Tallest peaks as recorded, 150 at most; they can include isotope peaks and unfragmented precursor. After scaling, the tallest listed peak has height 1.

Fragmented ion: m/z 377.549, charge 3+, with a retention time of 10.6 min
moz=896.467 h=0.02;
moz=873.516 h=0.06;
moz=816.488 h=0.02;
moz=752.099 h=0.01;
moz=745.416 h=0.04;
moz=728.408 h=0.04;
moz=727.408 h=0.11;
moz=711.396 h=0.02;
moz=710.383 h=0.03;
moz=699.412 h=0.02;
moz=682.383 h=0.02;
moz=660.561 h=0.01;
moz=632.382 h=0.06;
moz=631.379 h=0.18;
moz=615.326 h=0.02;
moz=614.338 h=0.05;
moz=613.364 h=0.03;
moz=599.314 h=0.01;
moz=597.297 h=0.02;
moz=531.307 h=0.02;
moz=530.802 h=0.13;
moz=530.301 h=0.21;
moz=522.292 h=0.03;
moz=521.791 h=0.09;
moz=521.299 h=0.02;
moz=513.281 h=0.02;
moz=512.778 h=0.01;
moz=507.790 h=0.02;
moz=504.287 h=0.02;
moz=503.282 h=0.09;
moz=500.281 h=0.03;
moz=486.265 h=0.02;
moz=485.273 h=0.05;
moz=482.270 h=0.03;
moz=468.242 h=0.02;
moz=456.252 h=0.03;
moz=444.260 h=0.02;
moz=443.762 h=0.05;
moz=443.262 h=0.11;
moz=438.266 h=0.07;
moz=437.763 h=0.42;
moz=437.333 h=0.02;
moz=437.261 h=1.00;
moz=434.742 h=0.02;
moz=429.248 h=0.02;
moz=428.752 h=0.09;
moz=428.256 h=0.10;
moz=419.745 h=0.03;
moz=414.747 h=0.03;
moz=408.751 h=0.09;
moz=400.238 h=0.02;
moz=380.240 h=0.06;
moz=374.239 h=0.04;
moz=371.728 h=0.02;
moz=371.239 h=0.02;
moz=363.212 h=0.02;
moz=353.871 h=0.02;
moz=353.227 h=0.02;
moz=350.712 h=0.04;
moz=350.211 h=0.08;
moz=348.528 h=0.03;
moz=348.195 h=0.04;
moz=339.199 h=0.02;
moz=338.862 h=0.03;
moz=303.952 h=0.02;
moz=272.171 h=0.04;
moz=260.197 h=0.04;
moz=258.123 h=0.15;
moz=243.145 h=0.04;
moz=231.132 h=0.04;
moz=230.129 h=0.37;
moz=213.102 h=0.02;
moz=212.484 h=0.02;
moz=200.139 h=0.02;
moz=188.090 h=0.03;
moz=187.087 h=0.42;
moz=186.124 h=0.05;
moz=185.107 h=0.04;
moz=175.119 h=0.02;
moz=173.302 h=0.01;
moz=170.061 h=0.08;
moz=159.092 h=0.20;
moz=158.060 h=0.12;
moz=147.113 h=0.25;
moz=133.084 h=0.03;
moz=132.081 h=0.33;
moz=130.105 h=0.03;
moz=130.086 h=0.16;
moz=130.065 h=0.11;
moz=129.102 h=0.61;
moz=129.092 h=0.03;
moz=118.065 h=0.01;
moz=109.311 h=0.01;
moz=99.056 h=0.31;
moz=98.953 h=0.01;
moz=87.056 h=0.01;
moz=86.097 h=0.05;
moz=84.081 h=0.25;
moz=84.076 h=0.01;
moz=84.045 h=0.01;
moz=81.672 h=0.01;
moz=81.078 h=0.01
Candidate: AWGGKKENLK - 0.99
Theoretical neutral mass: 1129.6244 Da
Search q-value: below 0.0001
Taxon: Mus musculus
Neutral mass: 1129.625 Da
Assignments: 84.045 [immonium E-H2O], 84.081 [immonium K-NH3], 86.097 [immonium L/I], 87.056 [immonium N], 129.102 [y1-H2O], 130.086 [y1-NH3], 130.105 [y1-H2O isotope], 147.113 [y1], 159.092 [immonium W], 186.124 [internal GK], 230.129 [a2], 231.132 [a2 isotope], 243.145 [internal GGK], 258.123 [b2], 260.197 [y2], 353.871 [y9+++], 371.239 [internal GGKK], 371.728 [y6-NH3++], 374.239 [y3], 380.240 [y6++], 400.238 [y7-NH3++], 408.751 [y7++], 428.256 [y8-H2O++], 437.261 [y8++], 437.763 [y8++ isotope], 438.266 [y8++ 2nd isotope], 443.262 [internal GKKE], 485.273 [y4-H2O], 500.281 [internal KKEN], 503.282 [y4], 504.287 [y4 isotope], 521.299 [y9-H2O++], 521.791 [y9-NH3++], 522.292 [y9-NH3++ isotope], 530.301 [y9++], 530.802 [y9++ isotope], 531.307 [y9++ 2nd isotope], 613.364 [y5-H2O], 631.379 [y5], 632.382 [y5 isotope], 816.488 [y7], 873.516 [y8]

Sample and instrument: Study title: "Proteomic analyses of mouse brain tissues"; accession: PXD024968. This one is from Mus musculus. Cleavage enzyme: trypsin. Fragment spectra were generated by HCD and measured on Q Exactive HF.